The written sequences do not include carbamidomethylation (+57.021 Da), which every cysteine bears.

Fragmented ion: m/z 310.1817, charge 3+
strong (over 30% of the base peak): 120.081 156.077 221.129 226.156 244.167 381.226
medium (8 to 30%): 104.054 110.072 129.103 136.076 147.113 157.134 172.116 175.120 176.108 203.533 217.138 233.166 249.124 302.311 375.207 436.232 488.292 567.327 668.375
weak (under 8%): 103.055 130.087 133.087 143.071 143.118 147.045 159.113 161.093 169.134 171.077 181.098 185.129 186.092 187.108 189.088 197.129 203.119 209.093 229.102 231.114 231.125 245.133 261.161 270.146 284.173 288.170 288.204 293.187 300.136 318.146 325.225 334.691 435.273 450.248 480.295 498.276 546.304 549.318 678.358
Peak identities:
y1: 156.077
y2: 284.173
y3: 381.226
y4: 480.295
y5: 567.327
y6: 668.375
y6 2+: 334.691
b2: 261.161
y5-H2O: 549.318
a2: 233.166
internal VPK: 325.225
H immonium: 110.072
F immonium: 120.081
Top candidate: IFTSVPKH (prob. 99%)
Chemical formula: C44H69N11O11 | Monoisotopic mass: 927.5178 Da | Explained intensity: 38% | Backbone bonds with an ion: 6 of 7

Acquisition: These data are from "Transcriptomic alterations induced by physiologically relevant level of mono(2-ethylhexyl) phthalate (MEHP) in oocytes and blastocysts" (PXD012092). The specimen is from Bos taurus. Sample conditions: material: in vitro matured oocytes (pool of 200). enzyme=trypsin. Measured on Q Exactive.